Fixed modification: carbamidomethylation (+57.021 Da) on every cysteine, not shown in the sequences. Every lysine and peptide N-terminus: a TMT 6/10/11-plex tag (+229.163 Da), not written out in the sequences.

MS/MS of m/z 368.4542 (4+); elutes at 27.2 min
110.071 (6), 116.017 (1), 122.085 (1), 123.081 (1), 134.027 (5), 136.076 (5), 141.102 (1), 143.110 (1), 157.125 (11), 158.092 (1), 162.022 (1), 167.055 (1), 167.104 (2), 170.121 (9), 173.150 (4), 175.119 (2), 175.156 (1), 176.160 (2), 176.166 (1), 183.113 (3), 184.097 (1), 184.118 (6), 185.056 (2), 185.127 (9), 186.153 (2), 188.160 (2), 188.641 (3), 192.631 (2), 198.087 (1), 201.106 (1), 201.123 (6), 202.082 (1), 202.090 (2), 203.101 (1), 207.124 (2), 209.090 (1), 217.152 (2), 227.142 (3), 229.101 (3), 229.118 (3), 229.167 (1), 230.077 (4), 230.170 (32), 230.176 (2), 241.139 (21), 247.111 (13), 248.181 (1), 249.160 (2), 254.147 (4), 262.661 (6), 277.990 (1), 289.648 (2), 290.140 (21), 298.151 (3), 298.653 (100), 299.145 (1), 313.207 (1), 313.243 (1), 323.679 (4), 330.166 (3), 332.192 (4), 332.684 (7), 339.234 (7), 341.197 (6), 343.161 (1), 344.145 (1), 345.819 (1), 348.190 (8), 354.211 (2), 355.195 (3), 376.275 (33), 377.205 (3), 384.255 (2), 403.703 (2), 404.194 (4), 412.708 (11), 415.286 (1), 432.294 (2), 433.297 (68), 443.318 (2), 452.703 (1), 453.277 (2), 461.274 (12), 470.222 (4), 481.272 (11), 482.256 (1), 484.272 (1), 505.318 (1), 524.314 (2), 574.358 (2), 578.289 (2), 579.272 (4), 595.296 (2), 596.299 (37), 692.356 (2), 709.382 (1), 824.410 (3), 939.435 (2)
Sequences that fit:
#1 HNDLDDVGK, probability 99%
Mods: only the fixed ones; Formula: C57[13C]8H105N15[15N]2O21; Matched intensity: 68%; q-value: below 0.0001
Annotation:
m/z 376.28: y1
m/z 188.64: y1²⁺
m/z 433.30: y2
m/z 217.15: y2²⁺
m/z 184.12: b1²⁺
m/z 481.27: b2
m/z 241.14: b2²⁺
m/z 596.30: b3
m/z 298.65: b3²⁺
m/z 709.38: b4
m/z 355.20: b4²⁺
m/z 824.41: b5
m/z 412.71: b5²⁺
m/z 939.44: b6
m/z 470.22: b6²⁺
m/z 415.29: y2-H2O
m/z 578.29: b3-H2O
m/z 579.27: b3-NH3
m/z 289.65: b3-H2O²⁺
m/z 290.14: b3-NH3²⁺
m/z 692.36: b4-NH3
m/z 403.70: b5-H2O²⁺
m/z 404.19: b5-NH3²⁺
m/z 339.23: a1
m/z 453.28: a2
m/z 201.12: int(DL-CO)
m/z 202.08: int(ND-CO)
m/z 229.12: int(DL)
m/z 230.08: int(ND)
m/z 343.16: int(NDL)
m/z 344.15: int(DLD)
m/z 110.07: Imm-H
m/z 230.17: intact tag

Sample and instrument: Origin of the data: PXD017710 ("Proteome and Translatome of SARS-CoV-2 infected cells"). The sample originates from Homo sapiens. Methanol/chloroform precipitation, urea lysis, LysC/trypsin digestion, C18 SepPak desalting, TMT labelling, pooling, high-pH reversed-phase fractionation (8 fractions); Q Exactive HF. Recorded for this sample: run type: fraction series; material: cells; fraction: 2. Cleavage enzyme: trypsin. Mass spectrometer Q Exactive HF, fragmentation HCD.